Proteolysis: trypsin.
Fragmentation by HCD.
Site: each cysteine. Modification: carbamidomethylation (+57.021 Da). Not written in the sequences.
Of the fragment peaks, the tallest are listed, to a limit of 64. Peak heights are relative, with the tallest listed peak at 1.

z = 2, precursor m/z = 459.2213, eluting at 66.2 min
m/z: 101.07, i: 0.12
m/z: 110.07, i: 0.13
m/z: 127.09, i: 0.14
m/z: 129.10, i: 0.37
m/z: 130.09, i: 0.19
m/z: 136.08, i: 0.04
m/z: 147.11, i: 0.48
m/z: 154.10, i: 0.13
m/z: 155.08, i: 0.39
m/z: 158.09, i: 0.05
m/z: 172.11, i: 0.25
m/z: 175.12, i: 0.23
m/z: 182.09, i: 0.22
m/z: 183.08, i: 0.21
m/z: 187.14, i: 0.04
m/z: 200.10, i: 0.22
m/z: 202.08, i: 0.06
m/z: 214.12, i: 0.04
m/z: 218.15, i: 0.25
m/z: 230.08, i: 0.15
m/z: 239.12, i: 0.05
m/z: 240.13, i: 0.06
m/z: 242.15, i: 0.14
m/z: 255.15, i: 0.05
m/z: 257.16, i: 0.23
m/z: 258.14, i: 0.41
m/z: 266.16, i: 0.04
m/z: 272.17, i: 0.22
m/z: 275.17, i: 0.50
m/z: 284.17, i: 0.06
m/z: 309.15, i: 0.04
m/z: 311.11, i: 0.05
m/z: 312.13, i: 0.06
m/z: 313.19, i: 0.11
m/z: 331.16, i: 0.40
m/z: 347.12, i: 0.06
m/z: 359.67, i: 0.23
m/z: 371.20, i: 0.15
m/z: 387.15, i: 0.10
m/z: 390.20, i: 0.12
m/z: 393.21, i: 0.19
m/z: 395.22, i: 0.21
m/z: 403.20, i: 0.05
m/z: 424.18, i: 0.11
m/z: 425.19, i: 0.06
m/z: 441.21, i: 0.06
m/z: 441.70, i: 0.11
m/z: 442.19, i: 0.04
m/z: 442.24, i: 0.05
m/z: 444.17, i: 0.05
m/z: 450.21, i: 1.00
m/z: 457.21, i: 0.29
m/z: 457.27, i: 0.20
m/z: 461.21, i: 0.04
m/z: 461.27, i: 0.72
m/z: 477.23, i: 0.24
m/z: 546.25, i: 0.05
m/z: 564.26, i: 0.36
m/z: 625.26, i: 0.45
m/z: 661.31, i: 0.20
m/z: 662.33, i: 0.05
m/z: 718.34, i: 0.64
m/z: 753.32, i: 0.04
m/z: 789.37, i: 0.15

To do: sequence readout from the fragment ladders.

The precursor ion at m/z 459.2213 carries charge 2+, so its neutral mass is 916.428 Da.

y fragments, read from the C-terminus, starting with one water and one proton (19.018):
y1 147.11: +128.09 = K
y2 275.17: +128.06 = Q
y3 390.20: +115.03 = D
y4 477.23: +87.03 = S
y5 564.26: +87.03 = S
y6 661.31: +97.05 = P
y7 718.34: +57.03 = G
y8 789.37: +71.03 = A
Gap from the last y ion to MH+: 128.07 = Q

b series, read from the N-terminus, starting from a proton (1.007):
b2 200.10: +199.09 = a gap that could be A + Q
b(n) 441.21: +241.11 = a gap of unknown composition

It matches QAGPSSDQK, which is 916.425 Da by calculation.

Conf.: very high, 99%
Labelled peaks:
* 101.07 = a1
* 127.09 = int GP-CO
* 129.10 = y1-H2O
* 130.09 = y1-NH3
* 147.11 = y1
* 155.08 = int GP
* 172.11 = a2
* 182.09 = b2-H2O
* 183.08 = b2-NH3
* 200.10 = b2
* 239.12 = y4++
* 257.16 = y2-H2O
* 258.14 = y2-NH3
* 275.17 = y2
* 331.16 = y6++
* 359.67 = y7++
* 387.15 = int PSSD
* 390.20 = y3
* 424.18 = b5-NH3
* 441.21 = b5
* 450.21 = parent-H2O++
* 477.23 = y4
* 546.25 = y5-H2O
* 564.26 = y5
* 625.26 = b7-H2O
* 661.31 = y6
* 718.34 = y7
* 753.32 = b8-H2O
* 789.37 = y8